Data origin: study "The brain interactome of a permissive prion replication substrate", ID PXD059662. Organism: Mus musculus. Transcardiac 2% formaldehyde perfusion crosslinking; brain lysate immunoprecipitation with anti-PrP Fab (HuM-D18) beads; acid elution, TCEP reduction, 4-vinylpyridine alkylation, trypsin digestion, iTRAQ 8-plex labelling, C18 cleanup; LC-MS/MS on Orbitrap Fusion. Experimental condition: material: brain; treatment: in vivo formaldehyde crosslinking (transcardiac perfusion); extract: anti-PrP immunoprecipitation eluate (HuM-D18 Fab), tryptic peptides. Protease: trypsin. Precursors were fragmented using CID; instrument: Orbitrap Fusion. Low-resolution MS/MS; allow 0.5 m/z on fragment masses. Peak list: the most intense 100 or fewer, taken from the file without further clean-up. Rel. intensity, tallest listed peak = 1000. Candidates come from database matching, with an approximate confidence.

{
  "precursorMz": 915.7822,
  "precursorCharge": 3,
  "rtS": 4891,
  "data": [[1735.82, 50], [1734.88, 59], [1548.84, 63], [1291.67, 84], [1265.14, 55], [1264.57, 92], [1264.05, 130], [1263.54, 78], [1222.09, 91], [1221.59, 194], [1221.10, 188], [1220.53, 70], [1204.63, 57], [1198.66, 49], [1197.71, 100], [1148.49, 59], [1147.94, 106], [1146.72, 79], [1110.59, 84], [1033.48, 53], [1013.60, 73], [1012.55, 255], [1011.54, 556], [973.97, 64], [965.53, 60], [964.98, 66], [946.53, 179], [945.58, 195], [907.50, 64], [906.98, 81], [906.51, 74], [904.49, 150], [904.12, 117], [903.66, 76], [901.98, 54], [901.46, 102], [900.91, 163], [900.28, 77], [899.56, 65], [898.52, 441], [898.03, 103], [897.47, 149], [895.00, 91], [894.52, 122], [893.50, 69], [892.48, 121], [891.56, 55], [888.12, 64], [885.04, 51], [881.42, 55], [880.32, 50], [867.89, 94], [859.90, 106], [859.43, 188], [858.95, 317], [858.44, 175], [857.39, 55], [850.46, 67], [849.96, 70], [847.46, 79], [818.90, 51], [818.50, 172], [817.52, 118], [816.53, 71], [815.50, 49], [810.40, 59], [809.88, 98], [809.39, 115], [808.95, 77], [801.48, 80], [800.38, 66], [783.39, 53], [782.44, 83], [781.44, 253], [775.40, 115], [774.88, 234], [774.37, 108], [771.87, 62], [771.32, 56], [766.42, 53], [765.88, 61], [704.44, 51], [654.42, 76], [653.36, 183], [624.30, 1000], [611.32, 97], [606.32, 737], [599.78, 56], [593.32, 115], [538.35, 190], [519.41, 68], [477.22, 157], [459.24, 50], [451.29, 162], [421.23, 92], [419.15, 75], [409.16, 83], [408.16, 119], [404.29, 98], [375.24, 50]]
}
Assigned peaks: 404.29 b1; 451.29 y1; 519.41 b2; 538.35 y2; 653.36 y3; 654.42 y3 iso1; 704.44 b4; 765.88 b12-H2O^2; 771.32 y11^2; 774.88 b12^2; 781.44 y4; 782.44 y4 iso1; 800.38 b5-NH3; 809.39 b13-H2O^2; 817.52 b5; 818.50 b13^2; 857.39 y13^2; 858.95 b14-H2O^2; 867.89 b14^2; 900.91 y14^2; 945.58 b6; 964.98 y15^2; 973.97 b16-H2O^2; 1011.54 y6; 1012.55 y6 iso1; 1110.59 y7; 1147.94 b19^2; 1197.71 y8; 1198.66 y8 iso1; 1204.63 b9; 1291.67 b10; 1548.84 b12; 1734.88 b14; 1735.82 b14 iso1
Top hit: (itraq8)-VDNALQSGN(deam)SQESVTEQDSK(itraq8)
Confidence in the match: moderate
Competing matches: (itraq8)-VDNALQ(deam)SGNSQESVTEQDSK(itraq8), very low